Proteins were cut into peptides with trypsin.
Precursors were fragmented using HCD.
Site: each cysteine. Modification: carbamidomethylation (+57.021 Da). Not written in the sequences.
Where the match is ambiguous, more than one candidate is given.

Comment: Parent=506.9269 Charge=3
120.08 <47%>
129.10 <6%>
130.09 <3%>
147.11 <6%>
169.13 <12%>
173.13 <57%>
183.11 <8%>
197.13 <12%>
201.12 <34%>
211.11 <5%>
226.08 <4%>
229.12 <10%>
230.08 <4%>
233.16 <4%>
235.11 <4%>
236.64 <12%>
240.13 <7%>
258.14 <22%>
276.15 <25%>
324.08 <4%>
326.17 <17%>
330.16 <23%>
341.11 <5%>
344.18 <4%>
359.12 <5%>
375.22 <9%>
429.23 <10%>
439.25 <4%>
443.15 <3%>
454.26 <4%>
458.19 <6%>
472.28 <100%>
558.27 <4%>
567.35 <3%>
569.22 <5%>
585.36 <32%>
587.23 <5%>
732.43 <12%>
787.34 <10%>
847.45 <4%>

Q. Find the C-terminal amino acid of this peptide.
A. That is lysine (K).

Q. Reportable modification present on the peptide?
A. No.

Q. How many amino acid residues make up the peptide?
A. Number of residues: 13.

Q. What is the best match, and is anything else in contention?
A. SIEVENDFLPVEK (almost certain)

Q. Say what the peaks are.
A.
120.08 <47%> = imm F
129.10 <6%> = y1-H2O
130.09 <3%> = y1-NH3
147.11 <6%> = y1
169.13 <12%> = internal-PV-CO
173.13 <57%> = a2
183.11 <8%> = b2-H2O
197.13 <12%> = internal-PV
201.12 <34%> = b2
211.11 <5%> = internal-EV-H2O
226.08 <4%> = ?
229.12 <10%> = internal-EV
230.08 <4%> = internal-ND
233.16 <4%> = ?
235.11 <4%> = ?
236.64 <12%> = y4^2
240.13 <7%> = ?
258.14 <22%> = y2-H2O
276.15 <25%> = y2
324.08 <4%> = ?
326.17 <17%> = internal-PVE
330.16 <23%> = b3
341.11 <5%> = internal-END-H2O
344.18 <4%> = ?
359.12 <5%> = internal-END
375.22 <9%> = y3
429.23 <10%> = b4
439.25 <4%> = internal-LPVE
443.15 <3%> = ?
454.26 <4%> = y4-H2O
458.19 <6%> = internal-VEND
472.28 <100%> = y4
558.27 <4%> = b5
567.35 <3%> = y5-H2O
569.22 <5%> = ?
585.36 <32%> = y5
587.23 <5%> = ?
732.43 <12%> = y6
787.34 <10%> = b7
847.45 <4%> = y7

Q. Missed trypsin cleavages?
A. No.

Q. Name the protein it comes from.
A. SH3 domain-containing kinase-binding protein 1 (SH3KBP1, Q96B97), residues 230 to 242.